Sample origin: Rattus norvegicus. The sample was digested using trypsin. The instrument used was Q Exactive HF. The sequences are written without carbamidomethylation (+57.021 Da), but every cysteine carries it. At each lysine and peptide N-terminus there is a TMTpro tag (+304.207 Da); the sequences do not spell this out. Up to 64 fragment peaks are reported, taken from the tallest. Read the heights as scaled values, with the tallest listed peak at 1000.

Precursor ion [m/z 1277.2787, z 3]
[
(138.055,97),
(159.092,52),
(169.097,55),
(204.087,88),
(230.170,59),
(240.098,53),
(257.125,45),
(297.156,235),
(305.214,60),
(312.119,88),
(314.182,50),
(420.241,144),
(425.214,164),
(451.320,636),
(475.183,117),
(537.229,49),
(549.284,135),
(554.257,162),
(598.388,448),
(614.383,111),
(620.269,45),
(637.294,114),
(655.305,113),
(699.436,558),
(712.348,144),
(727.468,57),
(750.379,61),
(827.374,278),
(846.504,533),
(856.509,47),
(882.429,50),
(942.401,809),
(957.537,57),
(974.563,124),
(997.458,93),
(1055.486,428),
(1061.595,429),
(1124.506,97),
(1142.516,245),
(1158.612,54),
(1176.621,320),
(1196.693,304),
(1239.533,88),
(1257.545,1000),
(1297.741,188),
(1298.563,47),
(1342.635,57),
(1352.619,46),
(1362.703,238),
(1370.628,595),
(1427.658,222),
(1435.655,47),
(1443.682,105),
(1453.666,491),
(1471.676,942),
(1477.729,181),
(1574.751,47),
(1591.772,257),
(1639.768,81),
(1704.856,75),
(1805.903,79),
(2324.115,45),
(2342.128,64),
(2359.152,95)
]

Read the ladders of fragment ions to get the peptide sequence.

The neutral mass of the precursor (m/z 1277.2787, 3+) is 3828.814 Da.

The y ladder begins at 19.018 (water plus a proton) and is read from the C-terminus:
y1 451.320: +432.302 = K(+304.21)
y2 598.388: +147.068 = F
y3 699.436: +101.048 = T
y4 846.504: +147.068 = F
y5 974.563: +128.059 = Q
y6 1061.595: +87.032 = S
y7 1176.621: +115.026 = D
y8 1362.703: +186.082 = W
y9 1477.729: +115.026 = D
y10 1591.772: +114.043 = N
y11 1704.856: +113.084 = L/I
y12 1805.903: +101.047 = T
y? 2359.152: +553.249 = a gap, not read here
From: last y ion; to: whole peptide (MH+); difference: 1470.67 = a gap, not read here

Take a proton (1.007) as the start and read the b series from the N-terminus:
b1 420.241: +419.234 = D with the terminal +304.21
b2 549.284: +129.043 = E
b3 712.348: +163.064 = Y
b4 827.374: +115.026 = D
b5 942.401: +115.027 = D
b6 1055.486: +113.085 = L/I
b7 1142.516: +87.030 = S
b8 1257.545: +115.029 = D
b9 1370.628: +113.083 = L/I
b10 1471.676: +101.048 = T
b12 1639.768: +168.092 = perhaps A + P (order unknown)

b 1639.768 plus y 1805.903 differs from the neutral mass plus two protons by 385.16 = a gap, not read here

From these steps alone: DEYDDLSDLT<168.092><385.16>TLNDWDSQFTFK. Leu and Ile weigh the same, so both are written L.

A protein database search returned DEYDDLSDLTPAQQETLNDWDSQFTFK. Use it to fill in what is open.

PA accounts for the 168.092 gap (calc. 168.090).
QQE accounts for the 385.16 gap (calc. 385.160).
Total: 3828.814 Da calculated, 3828.814 Da from the precursor.

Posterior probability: 99%
Ion assignments:
imm. W 159.092
int PA 169.097
int QQ 257.125
int PAQ 297.156
cleaved tag 305.214
b1 420.241
int PAQQ 425.214
y1 451.320
b2 549.284
int PAQQE 554.257
y2 598.388
int PAQQET 655.305
y3 699.436
b3 712.348
b4 827.374
y4 846.504
b5 942.401
y5-NH3 957.537
y5 974.563
b6 1055.486
y6 1061.595
b7-H2O 1124.506
b7 1142.516
y7-H2O 1158.612
y7 1176.621
b8-H2O 1239.533
b8 1257.545
a9 1342.635
b9-H2O 1352.619
y8 1362.703
b9 1370.628
a10 1443.682
b10-H2O 1453.666
b10 1471.676
y9 1477.729
y10-NH3 1574.751
y10 1591.772
b12 1639.768
y11 1704.856
y12 1805.903
y17-NH3 2342.128
y17 2359.152